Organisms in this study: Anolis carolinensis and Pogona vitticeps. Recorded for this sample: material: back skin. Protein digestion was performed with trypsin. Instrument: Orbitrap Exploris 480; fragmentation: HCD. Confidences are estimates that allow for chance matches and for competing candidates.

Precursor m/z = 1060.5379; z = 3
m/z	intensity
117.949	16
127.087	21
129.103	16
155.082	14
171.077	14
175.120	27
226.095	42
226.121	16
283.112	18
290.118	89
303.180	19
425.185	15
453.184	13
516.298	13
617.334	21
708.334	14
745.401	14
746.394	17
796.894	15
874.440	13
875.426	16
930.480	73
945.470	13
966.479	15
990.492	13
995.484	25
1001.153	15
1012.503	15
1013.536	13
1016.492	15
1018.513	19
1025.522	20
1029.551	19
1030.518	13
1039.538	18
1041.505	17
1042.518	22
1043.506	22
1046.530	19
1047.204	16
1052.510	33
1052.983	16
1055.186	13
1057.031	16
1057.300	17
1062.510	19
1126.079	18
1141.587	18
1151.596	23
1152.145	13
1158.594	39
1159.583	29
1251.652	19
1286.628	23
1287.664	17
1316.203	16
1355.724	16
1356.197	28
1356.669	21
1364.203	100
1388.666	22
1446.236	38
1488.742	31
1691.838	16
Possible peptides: {"AAM[Oxidation]YPETVEDRSLLVTTQVEGQQTNVQR": "90%"}
Modified residues: oxidation on M3; Chemical formula: C133H219N39O49S; Mass error: +11.1 ppm; Matched intensity: 42%; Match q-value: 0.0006; Taxon: Pogona vitticeps; Measured neutral mass: 3178.592 Da; Stretches of unproven order: A1-M3, P5-L14, V19-E20, G21-Q22, N25-V26
What each peak is: 175.120 = y1; 303.180 = y2; 516.298 = y4; 617.334 = y5; 745.401 = y6; 930.480 = y8; 1158.594 = y10; 1286.628 = y11; 1488.742 = y13; 1364.203 = y24^2; 290.118 = b3; 453.184 = b4; 796.894 = b14^2; 1691.838 = b15; 1041.505 = y9-H2O; 1141.587 = y10-NH3; 226.121 = b3-CH4SO; 1052.510 = b19-NH3^2; 425.185 = a4